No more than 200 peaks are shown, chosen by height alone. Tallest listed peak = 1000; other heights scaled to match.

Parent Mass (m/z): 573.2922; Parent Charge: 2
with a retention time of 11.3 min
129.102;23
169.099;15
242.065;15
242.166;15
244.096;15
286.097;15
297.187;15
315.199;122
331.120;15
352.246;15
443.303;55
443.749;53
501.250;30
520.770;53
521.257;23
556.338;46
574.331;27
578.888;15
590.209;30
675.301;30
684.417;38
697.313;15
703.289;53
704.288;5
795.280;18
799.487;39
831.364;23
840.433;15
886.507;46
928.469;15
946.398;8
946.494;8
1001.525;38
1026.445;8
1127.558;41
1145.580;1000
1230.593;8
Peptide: GSDSDQLKPAK (confident)
Elemental formula: C47H80N14O19
Matched intensity: 71%
Bond coverage: 5 of 10
Precursor neutral mass: 1144.570 Da
Stretches of unproven order: G1-S2, S4-Q6, P9-K11
Fragment assignments: 1145.580 (p), 315.199 (y3), 443.303 (y4), 443.749 (y8++), 703.289 (b7), 886.507 (y8), 1001.525 (y9), 590.209 (b6), 129.102 (y1-H2O), 704.288 (b7 13C)

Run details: enzyme=trypsin.